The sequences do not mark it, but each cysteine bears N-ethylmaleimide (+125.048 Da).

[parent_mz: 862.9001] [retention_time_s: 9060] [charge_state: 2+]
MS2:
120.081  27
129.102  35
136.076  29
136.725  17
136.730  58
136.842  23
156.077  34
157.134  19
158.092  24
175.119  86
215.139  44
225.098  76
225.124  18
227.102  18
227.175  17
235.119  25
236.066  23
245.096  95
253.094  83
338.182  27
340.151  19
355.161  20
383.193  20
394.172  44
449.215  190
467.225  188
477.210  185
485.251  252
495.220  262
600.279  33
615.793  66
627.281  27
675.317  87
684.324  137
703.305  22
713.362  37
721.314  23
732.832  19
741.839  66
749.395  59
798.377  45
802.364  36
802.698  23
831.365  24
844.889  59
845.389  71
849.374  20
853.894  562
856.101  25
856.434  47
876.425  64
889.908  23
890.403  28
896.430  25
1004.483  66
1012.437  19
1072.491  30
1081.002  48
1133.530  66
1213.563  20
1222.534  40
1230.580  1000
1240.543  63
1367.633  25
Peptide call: ELDHPEQYLDFYR - almost certain
Mods: none
Chemical formula: C79H109N19O25
Precursor error: +0.8 ppm
Backbone bonds with an ion: 12 of 12
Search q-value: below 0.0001
Protein's organism: Drosophila melanogaster
Residues whose order the peaks leave open: none
Explained peaks: 175.119 y1, 338.182 y2, 485.251 y3, 600.279 y4, 713.362 y5, 876.425 y6, 1004.483 y7, 1133.530 y8, 1230.580 y9, 615.793 y9(2+), 1367.633 y10, 684.324 y10(2+), 741.839 y11(2+), 798.377 y12(2+), 495.220 b4, 721.314 b6, 849.374 b7, 1012.437 b8, 1240.543 b10, 158.092 y1-17, 1213.563 y9-17, 675.317 y10-18(2+), 732.832 y11-18(2+), 225.124 b2-18, 340.151 b3-18, 477.210 b4-18, 703.305 b6-18, 831.365 b7-18, 1222.534 b10-18, 215.139 a2, 467.225 a4, 853.894 precursor-18(2+), 225.098 DH-28 internal, 227.102 PE internal, 235.119 HP internal, 253.094 DH internal, 355.161 PEQ internal, 120.081 immonium F, 136.076 immonium Y

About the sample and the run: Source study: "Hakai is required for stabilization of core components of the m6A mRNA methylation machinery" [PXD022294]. The sample is from Drosophila melanogaster. Experimental condition: strain: S2R+; material: cells; genotype: control knockdown (lacZ dsRNA). The enzyme used for digestion was trypsin. Mass spectrometer Q Exactive Plus, fragmentation HCD.